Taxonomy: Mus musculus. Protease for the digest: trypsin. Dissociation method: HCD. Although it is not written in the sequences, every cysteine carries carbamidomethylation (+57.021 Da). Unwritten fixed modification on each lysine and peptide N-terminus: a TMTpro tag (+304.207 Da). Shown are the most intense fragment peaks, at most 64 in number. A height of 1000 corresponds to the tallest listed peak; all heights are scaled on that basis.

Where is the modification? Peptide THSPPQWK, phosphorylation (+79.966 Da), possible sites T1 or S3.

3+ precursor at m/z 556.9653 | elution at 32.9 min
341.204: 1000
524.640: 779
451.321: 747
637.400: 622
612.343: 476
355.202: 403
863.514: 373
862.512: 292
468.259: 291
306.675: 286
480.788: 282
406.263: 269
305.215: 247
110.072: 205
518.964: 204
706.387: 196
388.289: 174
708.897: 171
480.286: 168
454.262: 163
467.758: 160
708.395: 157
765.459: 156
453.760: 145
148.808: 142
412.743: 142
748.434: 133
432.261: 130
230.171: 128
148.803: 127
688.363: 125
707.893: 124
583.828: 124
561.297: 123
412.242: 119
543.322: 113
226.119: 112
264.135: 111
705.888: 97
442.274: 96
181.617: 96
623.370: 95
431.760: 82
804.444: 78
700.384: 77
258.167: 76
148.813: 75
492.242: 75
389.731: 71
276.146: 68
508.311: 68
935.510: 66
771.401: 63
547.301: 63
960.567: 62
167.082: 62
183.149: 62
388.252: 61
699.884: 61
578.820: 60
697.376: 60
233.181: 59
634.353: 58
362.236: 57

With the modification at S3, the peptide reads THS[+79.9663]PPQWK. Looking at b1 at 406.263 and b2 at 543.322, the match is with S3, not with T1.

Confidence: 0.99
Fragment annotation:
110.072: immonium H
305.215: intact tag
306.675: b3-H3PO4^2
355.202: b4-H3PO4^2
406.263: b1
431.760: y4^2
451.321: y1
467.758: b6-H3PO4^2
480.286: y5^2
543.322: b2
612.343: b3-H3PO4
637.400: y2
748.434: y3-NH3
765.459: y3
862.512: y4